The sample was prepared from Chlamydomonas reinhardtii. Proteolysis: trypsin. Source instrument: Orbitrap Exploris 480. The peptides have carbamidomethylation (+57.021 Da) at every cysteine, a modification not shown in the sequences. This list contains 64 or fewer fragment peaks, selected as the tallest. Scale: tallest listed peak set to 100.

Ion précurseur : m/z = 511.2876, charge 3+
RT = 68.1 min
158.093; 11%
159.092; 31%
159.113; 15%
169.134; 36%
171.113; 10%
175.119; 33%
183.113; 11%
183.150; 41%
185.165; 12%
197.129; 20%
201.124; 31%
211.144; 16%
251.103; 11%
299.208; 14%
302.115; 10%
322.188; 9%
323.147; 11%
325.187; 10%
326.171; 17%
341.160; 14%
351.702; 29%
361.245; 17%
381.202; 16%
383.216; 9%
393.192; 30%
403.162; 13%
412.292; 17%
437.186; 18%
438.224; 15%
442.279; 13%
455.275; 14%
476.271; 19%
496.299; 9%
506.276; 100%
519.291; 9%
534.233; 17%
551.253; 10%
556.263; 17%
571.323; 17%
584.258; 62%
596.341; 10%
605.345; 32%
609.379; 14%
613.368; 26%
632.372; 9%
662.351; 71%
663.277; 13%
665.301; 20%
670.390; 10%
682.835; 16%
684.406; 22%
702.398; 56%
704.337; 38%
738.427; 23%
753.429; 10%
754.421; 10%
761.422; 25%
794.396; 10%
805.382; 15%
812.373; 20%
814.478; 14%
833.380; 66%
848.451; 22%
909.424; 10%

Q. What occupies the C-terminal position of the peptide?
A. Lysine, K.

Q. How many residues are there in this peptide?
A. Its length is 14 residues.

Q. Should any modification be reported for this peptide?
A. Nope.

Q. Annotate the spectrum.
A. [(159.092, "imm W"), (183.113, "b2-NH3"), (299.208, "b3"), (361.245, "y3"), (403.162, "int WDT"), (412.292, "b4"), (476.271, "y4"), (596.341, "b6-NH3"), (613.368, "b6"), (662.351, "y5"), (684.406, "b7"), (753.429, "b8-H2O"), (761.422, "y6"), (848.451, "y7")]

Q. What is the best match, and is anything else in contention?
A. KAVISNASVWDTLK (confidence 0.99)